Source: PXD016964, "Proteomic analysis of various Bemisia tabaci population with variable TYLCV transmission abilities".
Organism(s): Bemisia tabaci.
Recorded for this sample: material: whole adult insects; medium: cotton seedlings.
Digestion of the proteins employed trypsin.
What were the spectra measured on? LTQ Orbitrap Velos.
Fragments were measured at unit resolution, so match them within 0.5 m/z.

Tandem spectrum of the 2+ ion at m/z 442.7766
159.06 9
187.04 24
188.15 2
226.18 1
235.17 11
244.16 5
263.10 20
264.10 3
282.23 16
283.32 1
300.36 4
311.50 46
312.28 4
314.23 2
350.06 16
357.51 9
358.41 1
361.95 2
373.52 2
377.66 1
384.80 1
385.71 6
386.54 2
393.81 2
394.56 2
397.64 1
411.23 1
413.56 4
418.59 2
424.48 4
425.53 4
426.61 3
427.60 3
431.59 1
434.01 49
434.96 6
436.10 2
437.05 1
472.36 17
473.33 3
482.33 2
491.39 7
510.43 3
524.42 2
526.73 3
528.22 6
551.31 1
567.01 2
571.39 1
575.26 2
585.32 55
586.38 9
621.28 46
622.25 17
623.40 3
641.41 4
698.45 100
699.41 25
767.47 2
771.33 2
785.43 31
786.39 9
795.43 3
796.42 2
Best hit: VSILDLPK
Confidence in the match: 0.99
Modifications: none
Formula: C41H73N9O12
Precursor mass error: +0.9 ppm
Explained intensity: 60%
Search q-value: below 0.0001
Source protein: 3-hydroxyacyl-CoA dehydrogenase type-2 (BEMITA_LOCUS2144, A0A9P0A2A0)
Residues: 31-38
Observed mass: 883.539 Da
Stretches of unproven order: P7-K8
Marked peaks:
159.06 9 a2
187.04 24 b2
188.15 2 n/a
226.18 1 n/a
235.17 11 n/a
244.16 5 y2
263.10 20 n/a
264.10 3 n/a
282.23 16 b3-H2O
283.32 1 n/a
300.36 4 n/a
311.50 46 n/a
312.28 4 n/a
314.23 2 n/a
350.06 16 y6^2
357.51 9 n/a
358.41 1 n/a
361.95 2 n/a
373.52 2 n/a
377.66 1 n/a
384.80 1 n/a
385.71 6 n/a
386.54 2 n/a
393.81 2 n/a
394.56 2 n/a
397.64 1 n/a
411.23 1 n/a
413.56 4 n/a
418.59 2 n/a
424.48 4 n/a
425.53 4 n/a
426.61 3 n/a
427.60 3 n/a
431.59 1 n/a
434.01 49 precursor-H2O^2
434.96 6 n/a
436.10 2 n/a
437.05 1 n/a
472.36 17 y4
473.33 3 y4+i
482.33 2 n/a
491.39 7 n/a
510.43 3 n/a
524.42 2 n/a
526.73 3 n/a
528.22 6 b5
551.31 1 n/a
567.01 2 n/a
571.39 1 n/a
575.26 2 n/a
585.32 55 y5
586.38 9 y5+i
621.28 46 n/a
622.25 17 n/a
623.40 3 n/a
641.41 4 b6
698.45 100 y6
699.41 25 y6+i
767.47 2 n/a
771.33 2 n/a
785.43 31 y7
786.39 9 y7+i
795.43 3 n/a
796.42 2 n/a